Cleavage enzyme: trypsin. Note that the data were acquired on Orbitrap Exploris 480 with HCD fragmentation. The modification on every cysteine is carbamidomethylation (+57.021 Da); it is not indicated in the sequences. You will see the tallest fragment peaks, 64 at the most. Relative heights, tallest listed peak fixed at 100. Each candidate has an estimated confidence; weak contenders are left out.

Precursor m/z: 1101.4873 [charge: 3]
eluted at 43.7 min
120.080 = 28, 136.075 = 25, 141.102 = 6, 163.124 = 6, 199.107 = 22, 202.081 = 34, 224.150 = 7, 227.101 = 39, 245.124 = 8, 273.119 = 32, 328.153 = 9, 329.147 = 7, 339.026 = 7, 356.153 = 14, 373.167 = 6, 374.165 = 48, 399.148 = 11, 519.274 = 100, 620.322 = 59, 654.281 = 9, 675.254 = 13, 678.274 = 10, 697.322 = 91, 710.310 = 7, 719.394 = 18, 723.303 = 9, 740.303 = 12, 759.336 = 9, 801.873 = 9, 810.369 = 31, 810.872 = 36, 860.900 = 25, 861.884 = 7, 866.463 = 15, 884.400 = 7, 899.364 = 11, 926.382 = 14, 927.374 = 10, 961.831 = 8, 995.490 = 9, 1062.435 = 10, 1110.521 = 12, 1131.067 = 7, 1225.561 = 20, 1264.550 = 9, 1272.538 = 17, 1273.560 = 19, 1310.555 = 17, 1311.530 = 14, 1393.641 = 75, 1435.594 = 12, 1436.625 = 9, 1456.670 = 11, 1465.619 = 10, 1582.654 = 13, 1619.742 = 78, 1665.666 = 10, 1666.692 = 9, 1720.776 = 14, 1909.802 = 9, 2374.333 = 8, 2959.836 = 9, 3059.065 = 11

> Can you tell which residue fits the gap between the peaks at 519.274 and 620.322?
gap=101.048; residue=threonine (T); residue mass=101.048

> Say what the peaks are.
519.27 -> y5, 697.32 -> y13(2+), 1619.74 -> y15, 1393.64 -> y13, 620.32 -> y6, 374.17 -> b4, 227.10 -> int PE, 810.87 -> y15(2+) isotope, 202.08 -> b2, 273.12 -> b3, 810.37 -> y15(2+), 120.08 -> imm F, 860.90 -> y16(2+), 136.08 -> imm Y, 199.11 -> int TP, 1225.56 -> y11, 719.39 -> y7, 1272.54 -> b13, 866.46 -> y8, 1720.78 -> y16, 356.15 -> b4-18, 675.25 -> int PADDEF, 1582.65 -> b15, 740.30 -> b8-18, 1435.59 -> b14, 1110.52 -> y10, 399.15 -> int PADD, 678.27 -> int PSSDQY, 1665.67 -> b16-18, 1264.55 -> y23-17(2+), 995.49 -> y9, 1666.69 -> b16-17, 654.28 -> b7-17, 801.87 -> y15-17(2+), 1909.80 -> b18, 245.12 -> a3, 373.17 -> int PSTS

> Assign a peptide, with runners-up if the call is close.
NSATPEASPSSDQYFTPEPADDEFVTPSTSK (99%)

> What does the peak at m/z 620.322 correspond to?
m/z 620.322, ion y6, the last 6 residues (TPSTSK), charge 1+.

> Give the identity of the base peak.
The peak at m/z 519.274 belongs to y5, i.e. the last 5 residues (PSTSK), charge 1+.